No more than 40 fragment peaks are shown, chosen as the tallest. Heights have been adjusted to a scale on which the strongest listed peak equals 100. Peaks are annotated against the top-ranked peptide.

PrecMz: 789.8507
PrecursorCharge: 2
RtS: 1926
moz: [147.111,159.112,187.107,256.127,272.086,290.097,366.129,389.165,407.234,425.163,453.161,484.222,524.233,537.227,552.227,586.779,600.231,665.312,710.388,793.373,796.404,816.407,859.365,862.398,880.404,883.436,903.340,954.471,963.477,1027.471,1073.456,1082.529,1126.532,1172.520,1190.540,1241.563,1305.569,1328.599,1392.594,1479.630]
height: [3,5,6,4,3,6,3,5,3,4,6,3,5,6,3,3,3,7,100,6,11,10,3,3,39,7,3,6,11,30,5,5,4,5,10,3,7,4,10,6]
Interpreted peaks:
147.111	y1 +K
407.234	y3 +M(+15.99)L
665.312	y5 +EE
793.373	y6 +Q
880.404	y7 +S
1027.471	y8 +F
1190.540	y9 +Y
1305.569	y10 +D
1392.594	y11 +S
1479.630	y12 +S
187.107	b2 +VS
389.165	b4 +SD
552.227	b5 +Y
816.407	y7-64
862.398	y7-18
963.477	y8-64
1126.532	y9-64
1172.520	y9-18
1241.563	y10-64
1328.599	y11-64
256.127	b3-18
159.112	a2
524.233	a5
272.086	internal SSD-18
290.097	internal SSD
366.129	internal SDY
453.161	internal SSDY
Leading candidate: VSSDYFSQEEM(+15.99)LK [0.99]
Modifications: oxidation on M11; Elemental formula: C68H103N15O26S; Theoretical neutral mass: 1577.6919 Da; Matched intensity: 56%; Cleavages seen: 10 of 12; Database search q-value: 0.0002; Observed mass: 1577.687 Da; Order not fixed by the main ion series: M11-L12

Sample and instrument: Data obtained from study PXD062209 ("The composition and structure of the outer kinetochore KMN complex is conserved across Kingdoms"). Sample origin: Arabidopsis thaliana. Conditions of this sample: material: cell suspension culture; extract: GSrhino affinity purification, on-bead digest. Cleavage enzyme: trypsin. The spectra were recorded on Q Exactive.